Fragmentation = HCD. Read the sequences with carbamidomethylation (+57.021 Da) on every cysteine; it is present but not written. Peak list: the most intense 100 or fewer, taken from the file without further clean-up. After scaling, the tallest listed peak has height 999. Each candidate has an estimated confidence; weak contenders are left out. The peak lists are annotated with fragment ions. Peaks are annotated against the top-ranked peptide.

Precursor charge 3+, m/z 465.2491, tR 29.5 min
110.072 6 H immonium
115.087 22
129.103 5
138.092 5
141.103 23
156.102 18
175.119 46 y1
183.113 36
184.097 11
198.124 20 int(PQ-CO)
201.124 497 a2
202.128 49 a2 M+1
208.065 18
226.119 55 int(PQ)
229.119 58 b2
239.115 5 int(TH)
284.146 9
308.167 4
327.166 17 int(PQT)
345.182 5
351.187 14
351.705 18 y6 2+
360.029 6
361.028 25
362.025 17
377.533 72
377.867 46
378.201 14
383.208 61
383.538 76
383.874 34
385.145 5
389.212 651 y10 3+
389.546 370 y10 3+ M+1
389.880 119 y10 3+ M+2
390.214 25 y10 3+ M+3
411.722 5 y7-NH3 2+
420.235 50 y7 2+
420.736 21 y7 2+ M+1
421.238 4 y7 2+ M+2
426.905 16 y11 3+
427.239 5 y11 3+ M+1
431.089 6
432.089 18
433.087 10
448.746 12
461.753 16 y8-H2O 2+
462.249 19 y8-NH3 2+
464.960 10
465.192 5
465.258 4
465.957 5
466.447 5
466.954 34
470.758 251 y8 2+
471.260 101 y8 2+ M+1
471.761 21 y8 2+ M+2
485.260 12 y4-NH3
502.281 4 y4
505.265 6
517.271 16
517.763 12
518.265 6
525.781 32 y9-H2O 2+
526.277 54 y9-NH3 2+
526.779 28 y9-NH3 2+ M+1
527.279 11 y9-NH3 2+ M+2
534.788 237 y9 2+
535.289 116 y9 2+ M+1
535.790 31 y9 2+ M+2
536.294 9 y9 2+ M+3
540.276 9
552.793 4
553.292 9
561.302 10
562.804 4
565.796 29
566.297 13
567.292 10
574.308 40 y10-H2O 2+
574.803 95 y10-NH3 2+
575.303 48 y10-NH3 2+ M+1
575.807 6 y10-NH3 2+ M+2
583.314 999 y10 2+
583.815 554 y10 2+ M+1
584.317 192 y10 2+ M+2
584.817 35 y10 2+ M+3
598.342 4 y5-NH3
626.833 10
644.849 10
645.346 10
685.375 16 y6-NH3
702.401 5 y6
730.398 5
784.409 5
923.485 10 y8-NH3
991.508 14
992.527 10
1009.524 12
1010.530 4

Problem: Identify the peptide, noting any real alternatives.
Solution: DLPQTHSLGNRR
Match confidence: 99%
Other contenders: none found